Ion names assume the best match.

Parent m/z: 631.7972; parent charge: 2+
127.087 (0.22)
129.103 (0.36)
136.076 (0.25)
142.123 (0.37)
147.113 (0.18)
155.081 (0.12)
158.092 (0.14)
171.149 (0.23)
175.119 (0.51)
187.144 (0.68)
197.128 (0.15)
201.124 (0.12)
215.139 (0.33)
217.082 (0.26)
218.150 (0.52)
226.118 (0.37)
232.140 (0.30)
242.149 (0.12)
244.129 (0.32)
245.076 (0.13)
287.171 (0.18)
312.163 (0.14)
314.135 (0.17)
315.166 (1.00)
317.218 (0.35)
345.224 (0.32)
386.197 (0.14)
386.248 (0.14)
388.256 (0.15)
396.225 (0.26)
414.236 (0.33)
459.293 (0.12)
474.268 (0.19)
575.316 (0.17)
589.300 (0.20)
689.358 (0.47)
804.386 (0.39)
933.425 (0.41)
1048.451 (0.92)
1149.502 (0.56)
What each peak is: y1-NH3 158.092, y1 175.119, a2 187.144, b2-H2O 197.128, b2 215.139, int. TD 217.082, y2 232.140, int. DE 245.076, y3 345.224, y4 474.268, y5 575.316, y6 689.358, y7 804.386, y8 933.425, y9 1048.451, y10 1149.502
Call: ITDEDNTELGR
Assignment confidence: 99%
Formula: C50H83N15O23
Calculated monoisotopic mass: 1261.5786 Da
Precursor mass error: +1.0 ppm
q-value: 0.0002
Protein match: non-specific serine/threonine protein kinase (PTSG_11567, F2TVY3)
Position in protein: 528-538
Organism: Salpingoeca rosetta
Measured neutral mass: 1261.580 Da

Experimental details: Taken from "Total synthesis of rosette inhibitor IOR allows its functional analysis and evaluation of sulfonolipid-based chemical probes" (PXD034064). The enzyme used for digestion was trypsin.